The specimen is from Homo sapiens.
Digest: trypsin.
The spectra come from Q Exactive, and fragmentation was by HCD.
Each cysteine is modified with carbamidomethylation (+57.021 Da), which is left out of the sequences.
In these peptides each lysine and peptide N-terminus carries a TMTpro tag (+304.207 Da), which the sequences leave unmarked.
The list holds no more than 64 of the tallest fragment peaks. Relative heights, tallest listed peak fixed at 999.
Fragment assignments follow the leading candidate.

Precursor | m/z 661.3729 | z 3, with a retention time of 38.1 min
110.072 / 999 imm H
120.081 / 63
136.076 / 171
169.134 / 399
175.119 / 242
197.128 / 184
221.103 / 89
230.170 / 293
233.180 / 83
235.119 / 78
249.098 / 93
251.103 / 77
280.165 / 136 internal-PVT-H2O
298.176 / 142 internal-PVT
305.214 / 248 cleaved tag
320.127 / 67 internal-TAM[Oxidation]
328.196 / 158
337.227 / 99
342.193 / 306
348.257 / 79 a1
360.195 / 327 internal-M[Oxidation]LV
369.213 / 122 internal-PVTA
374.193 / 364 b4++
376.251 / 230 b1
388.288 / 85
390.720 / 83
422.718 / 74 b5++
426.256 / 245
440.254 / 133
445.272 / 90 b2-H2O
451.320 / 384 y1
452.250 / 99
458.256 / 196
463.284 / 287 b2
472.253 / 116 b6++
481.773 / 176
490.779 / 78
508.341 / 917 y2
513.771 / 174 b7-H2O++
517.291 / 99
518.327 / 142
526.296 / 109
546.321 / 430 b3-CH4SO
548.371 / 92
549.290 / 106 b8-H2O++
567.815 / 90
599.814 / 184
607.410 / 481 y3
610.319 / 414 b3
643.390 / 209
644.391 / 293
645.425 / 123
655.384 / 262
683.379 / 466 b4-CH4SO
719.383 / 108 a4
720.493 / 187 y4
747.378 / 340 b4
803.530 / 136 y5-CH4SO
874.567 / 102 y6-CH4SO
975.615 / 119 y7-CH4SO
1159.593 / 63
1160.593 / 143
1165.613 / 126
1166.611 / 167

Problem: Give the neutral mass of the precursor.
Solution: 1981.097 Da = 3 × (m/z − 1.00728).

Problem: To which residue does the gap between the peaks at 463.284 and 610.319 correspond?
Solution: Delta = 147.035; match: methionine (M) with oxidation (residue mass 147.035).

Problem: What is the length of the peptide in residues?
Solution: It has 13 residues.

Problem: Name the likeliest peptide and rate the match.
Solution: ASM[Oxidation]HPVTAM[Oxidation]LVGK (very high)

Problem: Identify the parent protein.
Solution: Leukotriene A-4 hydrolase (LTA4H, P09960), residues 594 to 606.

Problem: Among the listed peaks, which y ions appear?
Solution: y1, y2, y3 and y4.

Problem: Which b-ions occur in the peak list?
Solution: b1, b2, b3, b4, b5 and b6.